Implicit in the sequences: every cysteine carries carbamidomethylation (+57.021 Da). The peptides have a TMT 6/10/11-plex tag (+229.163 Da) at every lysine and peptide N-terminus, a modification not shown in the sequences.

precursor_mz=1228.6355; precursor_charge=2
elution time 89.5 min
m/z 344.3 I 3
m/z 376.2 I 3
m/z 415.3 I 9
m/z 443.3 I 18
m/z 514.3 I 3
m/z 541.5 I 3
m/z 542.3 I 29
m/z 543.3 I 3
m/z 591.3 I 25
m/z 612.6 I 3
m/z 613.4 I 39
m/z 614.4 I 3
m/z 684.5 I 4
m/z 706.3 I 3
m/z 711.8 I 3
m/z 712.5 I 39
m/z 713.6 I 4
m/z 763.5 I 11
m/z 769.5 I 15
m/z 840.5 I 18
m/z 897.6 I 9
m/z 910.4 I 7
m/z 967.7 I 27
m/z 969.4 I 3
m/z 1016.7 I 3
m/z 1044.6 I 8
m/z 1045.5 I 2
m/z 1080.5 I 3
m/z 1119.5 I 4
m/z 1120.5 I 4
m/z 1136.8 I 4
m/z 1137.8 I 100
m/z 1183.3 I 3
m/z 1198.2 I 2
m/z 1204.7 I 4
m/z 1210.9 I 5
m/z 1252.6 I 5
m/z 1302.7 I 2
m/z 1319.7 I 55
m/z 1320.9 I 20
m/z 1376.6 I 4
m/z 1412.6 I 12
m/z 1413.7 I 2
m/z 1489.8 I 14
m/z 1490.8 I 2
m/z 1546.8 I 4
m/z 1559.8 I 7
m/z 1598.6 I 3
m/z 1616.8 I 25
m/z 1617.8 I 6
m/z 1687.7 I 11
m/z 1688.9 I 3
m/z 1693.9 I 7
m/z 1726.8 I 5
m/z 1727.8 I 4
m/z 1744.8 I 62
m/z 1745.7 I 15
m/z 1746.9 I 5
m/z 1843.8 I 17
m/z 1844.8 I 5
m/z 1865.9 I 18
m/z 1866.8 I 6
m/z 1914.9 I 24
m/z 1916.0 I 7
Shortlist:
1. NVVAVGAGFCDGLGFGDNTK	very high, 99%
Formula: C102[13C]8H172N26[15N]2O33S; Monoisotopic mass: 2455.2571 Da; Precursor mass error: -0.3 ppm; Share of listed intensity explained: 95%; Cleavages seen: 18 of 19; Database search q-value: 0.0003; Protein match: Glycerol-3-phosphate dehydrogenase [NAD(+)], cytoplasmic (GPD1, P21695); Protein positions: 205-224; Organism: Homo sapiens; Residues whose order the peaks leave open: N18-T19
Fragment assignments:
b1+	344.3
y1+	376.2
a2+	415.3
b2+	443.3
a3+	514.3
b3+	542.3
b3+ iso1	543.3
y3+	591.3
b4+	613.4
b4+ iso1	614.4
a5+	684.5
y4+	706.3
b5+	712.5
b5+ iso1	713.6
y5+	763.5
b6+	769.5
b7+	840.5
b8+	897.6
y6+	910.4
y7+	967.7
a9+	1016.7
b9+	1044.6
b9+ iso1	1045.5
y8+	1080.5
y9-NH3+	1120.5
y9+	1137.8
b10+	1204.7
y10+	1252.6
b11-NH3+	1302.7
b11+	1319.7
b11+ iso1	1320.9
b12+	1376.6
y11+	1412.6
y11+ iso1	1413.7
b13+	1489.8
b13+ iso1	1490.8
b14+	1546.8
y12+	1559.8
y13-H2O+	1598.6
y13+	1616.8
y13+ iso1	1617.8
y14+	1687.7
y14+ iso1	1688.9
b15+	1693.9
y15-H2O+	1726.8
y15+	1744.8
y15+ iso1	1745.7
y16+	1843.8
y16+ iso1	1844.8
b17+	1865.9
b17+ iso1	1866.8
y17+	1914.9
y17+ iso1	1916.0

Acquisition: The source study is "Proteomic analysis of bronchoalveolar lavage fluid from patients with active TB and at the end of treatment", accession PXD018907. The biological material was derived from Homo sapiens. Sample details: material: bronchoalveolar lavage fluid supernatant; mixed groups: active TB pretreatment and end of treatment in one TMT set; extract: albumin and IgG depleted, C18 StageTip fractionated peptides; fraction: fraction 7. Proteins were subjected to digestion with trypsin. Mass spectrometer Orbitrap Fusion Lumos, fragmentation CID. Fragment masses are of low resolution, good to about 0.5 m/z.